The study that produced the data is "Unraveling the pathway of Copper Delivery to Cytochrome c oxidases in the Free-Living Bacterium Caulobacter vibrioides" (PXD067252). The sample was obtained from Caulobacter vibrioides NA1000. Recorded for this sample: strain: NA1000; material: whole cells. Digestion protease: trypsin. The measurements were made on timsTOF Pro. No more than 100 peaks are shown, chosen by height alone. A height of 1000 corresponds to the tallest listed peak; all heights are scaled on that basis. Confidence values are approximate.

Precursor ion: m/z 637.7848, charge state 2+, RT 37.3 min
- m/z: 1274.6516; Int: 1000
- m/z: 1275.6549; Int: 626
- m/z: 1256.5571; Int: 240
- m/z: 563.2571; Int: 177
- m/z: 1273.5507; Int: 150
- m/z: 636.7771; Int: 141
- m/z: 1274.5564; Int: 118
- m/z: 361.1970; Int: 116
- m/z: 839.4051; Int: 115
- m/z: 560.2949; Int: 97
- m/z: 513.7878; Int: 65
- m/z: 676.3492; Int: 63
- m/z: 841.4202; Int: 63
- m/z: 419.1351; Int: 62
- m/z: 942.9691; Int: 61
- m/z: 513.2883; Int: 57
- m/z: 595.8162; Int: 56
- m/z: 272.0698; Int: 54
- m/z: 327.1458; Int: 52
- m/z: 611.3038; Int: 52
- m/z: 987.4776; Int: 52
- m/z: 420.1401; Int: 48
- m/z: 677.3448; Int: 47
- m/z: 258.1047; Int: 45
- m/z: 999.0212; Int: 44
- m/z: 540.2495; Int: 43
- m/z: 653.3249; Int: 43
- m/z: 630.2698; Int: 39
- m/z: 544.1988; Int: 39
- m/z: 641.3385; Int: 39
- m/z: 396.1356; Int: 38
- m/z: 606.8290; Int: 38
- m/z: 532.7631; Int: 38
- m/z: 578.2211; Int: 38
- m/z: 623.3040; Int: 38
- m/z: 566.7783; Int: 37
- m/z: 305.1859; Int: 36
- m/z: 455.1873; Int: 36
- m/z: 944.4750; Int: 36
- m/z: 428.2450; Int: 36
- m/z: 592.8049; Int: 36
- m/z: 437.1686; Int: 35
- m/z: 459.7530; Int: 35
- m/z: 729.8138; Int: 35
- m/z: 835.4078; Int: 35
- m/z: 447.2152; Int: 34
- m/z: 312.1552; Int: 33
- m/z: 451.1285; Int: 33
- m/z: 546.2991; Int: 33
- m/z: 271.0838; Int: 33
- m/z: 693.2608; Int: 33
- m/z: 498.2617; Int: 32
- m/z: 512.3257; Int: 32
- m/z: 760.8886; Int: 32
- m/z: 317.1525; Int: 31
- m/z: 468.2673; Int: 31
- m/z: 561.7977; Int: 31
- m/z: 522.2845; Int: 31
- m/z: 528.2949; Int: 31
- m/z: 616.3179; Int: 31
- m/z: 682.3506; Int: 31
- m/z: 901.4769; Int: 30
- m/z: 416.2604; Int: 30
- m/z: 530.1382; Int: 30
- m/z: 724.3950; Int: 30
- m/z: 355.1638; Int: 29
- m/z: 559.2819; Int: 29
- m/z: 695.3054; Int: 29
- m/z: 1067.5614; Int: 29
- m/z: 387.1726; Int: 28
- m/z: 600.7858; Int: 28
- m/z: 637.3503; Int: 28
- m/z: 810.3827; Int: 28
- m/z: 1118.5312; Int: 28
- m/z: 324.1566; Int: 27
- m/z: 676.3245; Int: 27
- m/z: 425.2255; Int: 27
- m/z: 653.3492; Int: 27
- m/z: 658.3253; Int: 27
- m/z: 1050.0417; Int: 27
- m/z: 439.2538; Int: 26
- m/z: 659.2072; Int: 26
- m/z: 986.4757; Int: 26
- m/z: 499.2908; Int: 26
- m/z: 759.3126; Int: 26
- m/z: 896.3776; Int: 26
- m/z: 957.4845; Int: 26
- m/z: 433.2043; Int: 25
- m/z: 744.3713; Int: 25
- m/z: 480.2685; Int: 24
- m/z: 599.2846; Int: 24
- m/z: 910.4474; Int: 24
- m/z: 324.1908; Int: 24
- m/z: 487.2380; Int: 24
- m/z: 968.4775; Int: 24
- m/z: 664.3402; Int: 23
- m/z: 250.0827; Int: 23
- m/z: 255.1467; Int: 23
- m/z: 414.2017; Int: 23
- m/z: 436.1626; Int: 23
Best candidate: QC(cam)FYLSDWR (90%)
Modified residues: carbamidomethylation on C2 | Molecular formula: C58H79N15O16S | Calculated mass: 1273.5550 Da | Cleavages seen: 5 of 8 | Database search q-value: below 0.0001 | Precursor neutral mass: 1273.555 Da | Order taken from the database: Q1-C2, S6-D7, W8-R9
Fragment assignments: y2 at 361.1970, y4 at 563.2571, y5 at 676.3492, y6 at 839.4051, y7 at 986.4757, b3 at 436.1626, y5-H2O at 658.3253, y7-H2O at 968.4775, b2-H2O at 271.0838, b2-NH3 at 272.0698, b3-NH3 at 419.1351, b7-H2O at 896.3776, prec at 1274.5564